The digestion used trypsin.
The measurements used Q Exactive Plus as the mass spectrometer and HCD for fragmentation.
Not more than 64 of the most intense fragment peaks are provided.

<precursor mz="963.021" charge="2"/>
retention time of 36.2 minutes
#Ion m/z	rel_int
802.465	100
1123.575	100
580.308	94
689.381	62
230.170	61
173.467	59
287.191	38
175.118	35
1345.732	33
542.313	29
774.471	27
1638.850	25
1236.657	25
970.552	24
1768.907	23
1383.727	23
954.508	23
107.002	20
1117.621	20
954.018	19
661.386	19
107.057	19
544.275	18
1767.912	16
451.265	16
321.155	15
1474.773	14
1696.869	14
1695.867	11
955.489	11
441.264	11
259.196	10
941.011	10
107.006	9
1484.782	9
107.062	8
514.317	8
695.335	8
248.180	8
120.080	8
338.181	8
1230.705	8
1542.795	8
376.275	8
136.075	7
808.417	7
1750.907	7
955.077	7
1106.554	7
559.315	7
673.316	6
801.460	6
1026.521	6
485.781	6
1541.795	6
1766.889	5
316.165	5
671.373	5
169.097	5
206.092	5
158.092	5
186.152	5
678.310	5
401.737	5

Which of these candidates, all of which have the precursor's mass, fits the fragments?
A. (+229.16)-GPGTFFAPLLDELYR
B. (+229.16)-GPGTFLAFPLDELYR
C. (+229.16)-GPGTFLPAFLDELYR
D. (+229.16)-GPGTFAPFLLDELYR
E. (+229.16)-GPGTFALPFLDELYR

It is C, (+229.16)-GPGTFLPAFLDELYR. The number of matched b and y ions is 20 for A, 22 for B, 25 for C, 20 for D and 22 for E.

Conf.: high, 99%
Fragment annotation:
mz,ion
120.080,Imm-F
136.075,Imm-Y
158.092,y(1)-NH3
169.097,int. PA
175.118,y(1)
230.170,intact tag
259.196,a(1)
287.191,b(1)
316.165,int. PAF
321.155,y(2)-NH3
338.181,y(2)
441.264,b(3)
451.265,y(3)
514.317,a(4)
542.313,b(4)
544.275,int. PAFLD
580.308,y(4)
661.386,a(5)
671.373,b(5)-H2O
673.316,int. PAFLDE
678.310,y(5)-NH3
689.381,b(5)
695.335,y(5)
774.471,a(6)
802.465,b(6)
808.417,y(6)
954.018,precursor-H2O²⁺
954.508,precursor-NH3²⁺
955.489,y(7)
970.552,b(8)
1026.521,y(8)
1106.554,y(9)-NH3
1117.621,b(9)
1123.575,y(9)
1230.705,b(10)
1236.657,y(10)
1345.732,b(11)
1383.727,y(11)
1474.773,b(12)
1484.782,y(12)
1541.795,y(13)
1542.795,y(13) iso1
1638.850,y(14)
1750.907,b(14)